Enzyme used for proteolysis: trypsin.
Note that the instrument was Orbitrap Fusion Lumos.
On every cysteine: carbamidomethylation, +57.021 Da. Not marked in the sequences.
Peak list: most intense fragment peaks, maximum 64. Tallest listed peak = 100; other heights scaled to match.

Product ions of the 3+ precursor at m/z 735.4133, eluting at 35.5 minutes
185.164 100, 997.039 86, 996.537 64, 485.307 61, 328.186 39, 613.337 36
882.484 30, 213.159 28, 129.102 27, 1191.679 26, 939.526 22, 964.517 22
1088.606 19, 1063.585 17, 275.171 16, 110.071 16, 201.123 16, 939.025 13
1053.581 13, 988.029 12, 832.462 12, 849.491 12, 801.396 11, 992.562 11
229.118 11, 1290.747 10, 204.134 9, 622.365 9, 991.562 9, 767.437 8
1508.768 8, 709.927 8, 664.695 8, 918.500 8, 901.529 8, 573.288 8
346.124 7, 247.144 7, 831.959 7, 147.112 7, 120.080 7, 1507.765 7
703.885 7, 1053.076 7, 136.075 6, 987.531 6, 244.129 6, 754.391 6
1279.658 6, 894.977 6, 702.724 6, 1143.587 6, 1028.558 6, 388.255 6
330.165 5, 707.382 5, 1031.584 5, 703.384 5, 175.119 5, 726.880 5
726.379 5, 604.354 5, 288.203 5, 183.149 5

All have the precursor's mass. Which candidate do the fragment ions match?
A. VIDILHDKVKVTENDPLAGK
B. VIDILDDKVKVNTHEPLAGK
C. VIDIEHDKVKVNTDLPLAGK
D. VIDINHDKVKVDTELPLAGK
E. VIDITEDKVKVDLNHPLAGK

Answer: E
For the b and y ions, the match counts are 11 for A, 11 for B, 12 for C, 11 for D and 20 for E.

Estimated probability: 99%
What each peak is:
185.164	a(2)
997.039	y(18)++ M+1
996.537	y(18)++
485.307	y(5)
328.186	b(3)
882.484	y(16)++
213.159	b(2)
129.102	y(1)-H2O
1191.679	y(11)
939.526	y(17)++ M+1
964.517	y(9)
1063.585	y(10)
275.171	y(3)
110.071	immonium H
201.123	int(ID-CO)
939.025	y(17)++
1053.581	y(19)++ M+1
988.029	y(18)-NH3++
832.462	y(8)-NH3
849.491	y(8)
229.118	int(ID)
1290.747	y(12)
204.134	y(2)
622.365	y(6)
767.437	y(14)++
709.927	y(13)++
664.695	y(18)+++
346.124	int(TED)
831.959	y(15)++
147.112	y(1)
1053.076	y(19)++
987.531	y(18)-H2O++
244.129	int(DK)
388.255	y(4)
330.165	int(DIT)